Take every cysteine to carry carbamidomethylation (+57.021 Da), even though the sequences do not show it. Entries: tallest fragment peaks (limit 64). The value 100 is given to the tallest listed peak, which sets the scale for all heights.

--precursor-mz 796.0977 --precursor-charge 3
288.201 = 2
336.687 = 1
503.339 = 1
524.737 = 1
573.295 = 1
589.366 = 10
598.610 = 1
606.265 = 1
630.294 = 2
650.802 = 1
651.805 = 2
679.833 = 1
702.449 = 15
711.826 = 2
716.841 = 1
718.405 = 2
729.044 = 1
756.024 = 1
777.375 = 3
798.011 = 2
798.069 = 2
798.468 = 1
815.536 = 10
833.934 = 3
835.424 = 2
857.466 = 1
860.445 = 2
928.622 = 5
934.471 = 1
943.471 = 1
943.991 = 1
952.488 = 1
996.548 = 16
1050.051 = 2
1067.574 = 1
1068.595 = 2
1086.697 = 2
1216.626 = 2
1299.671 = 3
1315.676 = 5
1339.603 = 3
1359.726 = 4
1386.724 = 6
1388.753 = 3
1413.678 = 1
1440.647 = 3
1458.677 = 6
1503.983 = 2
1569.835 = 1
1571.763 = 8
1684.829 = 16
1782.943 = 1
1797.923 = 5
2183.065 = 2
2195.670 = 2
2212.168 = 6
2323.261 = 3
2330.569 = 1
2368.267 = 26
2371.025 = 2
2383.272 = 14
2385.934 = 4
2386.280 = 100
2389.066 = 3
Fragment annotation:
288.201  y2
589.366  y4
702.449  y5
815.536  y6
928.622  y7
1086.697  y9
952.488  b10
650.802  b14++
1458.677  b16
1571.763  b17
1684.829  b18
1797.923  b19
1050.051  b21++
2212.168  b22
777.375  b8-NH3
934.471  b10-H2O
1339.603  b15-H2O
1440.647  b16-H2O
2386.280  prec
Matches:
1. QLTHSLGGGTGSGM[Oxidation]GTLLISK[hydroxyisobutyryl]IR [0.40]
Neutral mass: 2385.271 Da

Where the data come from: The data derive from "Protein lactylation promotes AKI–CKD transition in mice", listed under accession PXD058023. The origin of the sample is Mus musculus. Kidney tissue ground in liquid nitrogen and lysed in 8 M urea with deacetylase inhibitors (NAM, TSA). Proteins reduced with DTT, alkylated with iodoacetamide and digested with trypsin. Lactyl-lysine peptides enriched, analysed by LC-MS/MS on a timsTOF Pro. Conditions of this sample: material: kidney. Protease: trypsin. Instrument | timsTOF Pro. Where isotope peaks gave a fragment's charge, it was converted to its singly charged m/z.